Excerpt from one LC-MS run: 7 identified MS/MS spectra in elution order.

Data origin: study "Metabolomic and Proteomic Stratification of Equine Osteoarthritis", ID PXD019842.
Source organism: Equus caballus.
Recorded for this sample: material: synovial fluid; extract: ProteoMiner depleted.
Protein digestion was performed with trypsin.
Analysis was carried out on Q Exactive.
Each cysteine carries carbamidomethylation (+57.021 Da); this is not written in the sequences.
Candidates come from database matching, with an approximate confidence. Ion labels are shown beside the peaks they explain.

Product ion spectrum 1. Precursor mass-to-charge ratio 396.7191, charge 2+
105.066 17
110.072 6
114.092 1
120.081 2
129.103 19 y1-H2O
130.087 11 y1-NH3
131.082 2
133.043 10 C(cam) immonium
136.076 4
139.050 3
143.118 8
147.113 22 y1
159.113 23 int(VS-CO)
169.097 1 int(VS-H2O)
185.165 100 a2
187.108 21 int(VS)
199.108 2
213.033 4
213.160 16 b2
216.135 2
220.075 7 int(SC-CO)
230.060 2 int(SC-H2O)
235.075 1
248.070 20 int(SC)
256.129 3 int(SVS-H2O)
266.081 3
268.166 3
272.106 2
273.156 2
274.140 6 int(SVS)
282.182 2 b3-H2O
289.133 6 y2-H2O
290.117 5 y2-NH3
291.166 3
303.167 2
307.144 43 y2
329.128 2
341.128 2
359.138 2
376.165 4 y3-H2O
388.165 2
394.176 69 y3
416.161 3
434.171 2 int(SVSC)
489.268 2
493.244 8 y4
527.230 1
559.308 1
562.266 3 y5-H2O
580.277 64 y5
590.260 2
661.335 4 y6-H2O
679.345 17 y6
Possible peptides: {"IVSVSCK": "99%"}
Monoisotopic mass: 791.4211 Da | Intensity explained: 85% | Order not shown by the fragments: none

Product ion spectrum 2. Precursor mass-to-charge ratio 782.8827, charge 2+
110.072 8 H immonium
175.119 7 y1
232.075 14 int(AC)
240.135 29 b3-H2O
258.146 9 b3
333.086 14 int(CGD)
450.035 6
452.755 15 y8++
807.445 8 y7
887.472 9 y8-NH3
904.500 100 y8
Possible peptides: {"GTVACGDPPVVEHAR": "90%"}
Monoisotopic mass: 1563.7464 Da | Intensity explained: 97% | Order not shown by the fragments: G1-V3, A4-D7, P9-A14

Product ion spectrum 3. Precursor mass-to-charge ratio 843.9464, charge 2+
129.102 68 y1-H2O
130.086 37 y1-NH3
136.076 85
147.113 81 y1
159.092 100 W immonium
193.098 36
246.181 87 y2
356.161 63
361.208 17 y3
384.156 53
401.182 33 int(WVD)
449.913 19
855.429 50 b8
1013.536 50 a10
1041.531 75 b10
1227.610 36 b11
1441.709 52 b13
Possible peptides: {"GQREVVADSVWVDVK": "90%"}
Monoisotopic mass: 1685.8737 Da | Intensity explained: 73% | Order not shown by the fragments: G1-D8, S9-V10

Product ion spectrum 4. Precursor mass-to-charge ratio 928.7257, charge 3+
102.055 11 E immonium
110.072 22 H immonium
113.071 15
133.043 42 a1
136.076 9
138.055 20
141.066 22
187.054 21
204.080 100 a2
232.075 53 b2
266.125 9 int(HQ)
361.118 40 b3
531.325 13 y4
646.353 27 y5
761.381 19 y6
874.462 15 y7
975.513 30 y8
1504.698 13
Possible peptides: {"CAEESCFMHQADDEVTLDDRLDK": "90%"}
Monoisotopic mass: 2783.1473 Da | Intensity explained: 79% | Order not shown by the fragments: C1-A2, E4-V15, R20-K23

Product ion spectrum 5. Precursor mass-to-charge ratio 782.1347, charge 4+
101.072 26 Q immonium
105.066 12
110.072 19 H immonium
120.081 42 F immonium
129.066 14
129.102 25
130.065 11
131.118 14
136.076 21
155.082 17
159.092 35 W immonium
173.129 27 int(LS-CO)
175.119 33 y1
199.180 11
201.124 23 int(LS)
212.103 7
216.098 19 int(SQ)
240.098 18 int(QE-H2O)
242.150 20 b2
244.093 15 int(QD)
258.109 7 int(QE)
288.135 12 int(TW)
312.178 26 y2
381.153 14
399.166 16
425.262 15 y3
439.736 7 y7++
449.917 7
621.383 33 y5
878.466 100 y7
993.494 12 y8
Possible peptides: {"LQETATWLLSQQQADGSFQDPCPVIHR": "90%"}
Monoisotopic mass: 3124.5036 Da | Intensity explained: 74% | Order not shown by the fragments: L1-Q2, E3-Q19, P21-C22, P23-V24

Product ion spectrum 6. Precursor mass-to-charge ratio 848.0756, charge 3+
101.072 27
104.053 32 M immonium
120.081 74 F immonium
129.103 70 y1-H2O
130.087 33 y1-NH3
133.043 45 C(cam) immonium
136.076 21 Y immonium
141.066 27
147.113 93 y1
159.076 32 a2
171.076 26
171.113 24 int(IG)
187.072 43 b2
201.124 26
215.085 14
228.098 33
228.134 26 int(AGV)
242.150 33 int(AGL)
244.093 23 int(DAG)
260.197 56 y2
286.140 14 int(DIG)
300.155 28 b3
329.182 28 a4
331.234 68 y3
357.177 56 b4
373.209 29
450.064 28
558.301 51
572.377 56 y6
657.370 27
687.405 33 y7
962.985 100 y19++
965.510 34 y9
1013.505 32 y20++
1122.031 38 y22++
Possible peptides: {"ADIGCTPGSGRDYAGVFMDAGLALK": "90%"}
Monoisotopic mass: 2541.1992 Da | Intensity explained: 79% | Order not shown by the fragments: A1-D2, P7-V16, F17-M18, A20-L22

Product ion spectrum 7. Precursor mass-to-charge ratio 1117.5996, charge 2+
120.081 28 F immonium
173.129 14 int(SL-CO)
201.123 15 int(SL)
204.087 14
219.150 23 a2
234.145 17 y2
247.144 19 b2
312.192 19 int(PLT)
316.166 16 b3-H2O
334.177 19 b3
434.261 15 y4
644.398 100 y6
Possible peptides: {"VFSLEADLSGITEEVPLTVSK": "90%"}
Monoisotopic mass: 2233.1729 Da | Intensity explained: 95% | Order not shown by the fragments: V1-F2, L4-V15, P16-L17, T18-V19, S20-K21